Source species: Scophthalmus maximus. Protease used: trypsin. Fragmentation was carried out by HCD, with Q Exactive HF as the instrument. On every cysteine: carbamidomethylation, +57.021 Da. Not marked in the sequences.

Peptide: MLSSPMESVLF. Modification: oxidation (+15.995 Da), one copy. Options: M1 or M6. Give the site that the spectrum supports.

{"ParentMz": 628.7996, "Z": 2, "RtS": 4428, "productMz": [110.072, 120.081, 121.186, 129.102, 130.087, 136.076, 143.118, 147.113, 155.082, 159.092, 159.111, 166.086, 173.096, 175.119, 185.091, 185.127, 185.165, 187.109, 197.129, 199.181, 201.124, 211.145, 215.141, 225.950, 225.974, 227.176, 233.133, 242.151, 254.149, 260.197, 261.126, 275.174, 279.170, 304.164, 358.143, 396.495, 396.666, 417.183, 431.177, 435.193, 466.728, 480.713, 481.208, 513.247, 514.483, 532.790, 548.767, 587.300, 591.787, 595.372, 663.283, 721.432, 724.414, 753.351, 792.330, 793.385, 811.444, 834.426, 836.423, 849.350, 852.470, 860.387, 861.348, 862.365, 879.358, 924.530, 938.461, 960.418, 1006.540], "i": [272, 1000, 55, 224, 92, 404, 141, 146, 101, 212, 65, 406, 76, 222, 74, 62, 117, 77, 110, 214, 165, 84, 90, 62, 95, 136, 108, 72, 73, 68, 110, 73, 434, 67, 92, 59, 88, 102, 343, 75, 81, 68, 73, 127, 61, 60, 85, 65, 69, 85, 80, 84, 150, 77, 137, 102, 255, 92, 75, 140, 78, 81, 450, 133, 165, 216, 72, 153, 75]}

site: M1 | peptide: M[Oxidation]LSSPMESVLF. Take b2 at 261.126 and b4 at 435.193: this evidence fits M1 and not M6.

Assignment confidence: very high, 99%
Ions assigned:
120.08 → Imm-F
166.09 → y1
197.13 → b2-CH4SO
233.13 → a2
261.13 → b2
279.17 → y2
358.14 → internal-PME
417.18 → b4-H2O
435.19 → b4
663.28 → b6
792.33 → b7
861.35 → b8-H2O
879.36 → b8
960.42 → b9-H2O